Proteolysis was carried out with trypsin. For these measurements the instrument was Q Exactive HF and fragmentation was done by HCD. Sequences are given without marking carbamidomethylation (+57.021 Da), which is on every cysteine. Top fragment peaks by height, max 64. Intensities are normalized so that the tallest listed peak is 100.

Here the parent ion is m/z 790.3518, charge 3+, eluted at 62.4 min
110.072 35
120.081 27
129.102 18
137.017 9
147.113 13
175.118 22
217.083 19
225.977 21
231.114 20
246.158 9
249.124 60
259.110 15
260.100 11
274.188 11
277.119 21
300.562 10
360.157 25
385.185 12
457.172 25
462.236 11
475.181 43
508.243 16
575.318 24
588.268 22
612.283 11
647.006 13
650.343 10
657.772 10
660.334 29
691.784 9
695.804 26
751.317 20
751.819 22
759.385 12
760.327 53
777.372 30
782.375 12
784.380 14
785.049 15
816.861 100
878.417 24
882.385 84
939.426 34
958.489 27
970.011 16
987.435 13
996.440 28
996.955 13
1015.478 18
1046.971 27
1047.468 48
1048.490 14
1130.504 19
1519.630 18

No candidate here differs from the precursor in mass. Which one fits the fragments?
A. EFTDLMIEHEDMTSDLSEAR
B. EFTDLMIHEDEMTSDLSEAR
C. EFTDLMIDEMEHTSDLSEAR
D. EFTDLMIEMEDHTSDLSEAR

D = EFTDLMIEMEDHTSDLSEAR. In terms of matched b and y ions, the counts are 14 for A, 14 for B, 15 for C and 17 for D.

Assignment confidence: 90%
Assignments: 175.118: y1, 246.158: y2, 462.236: y4, 575.318: y5, 777.372: y7, 878.417: y8, 1015.478: y9, 508.243: y9++, 1130.504: y10, 695.804: y12++, 1519.630: y13, 760.327: y13++, 816.861: y14++, 882.385: y15++, 996.440: y17++, 1046.971: y18++, 277.119: b2, 751.317: y13-H2O++, 751.819: y13-NH3++, 987.435: y17-H2O++, 259.110: b2-H2O, 360.157: b3-H2O, 475.181: b4-H2O, 588.268: b5-H2O, 249.124: a2, 217.083: internal TD, 110.072: Imm-H, 120.081: Imm-F, 1047.468: y18++ isotope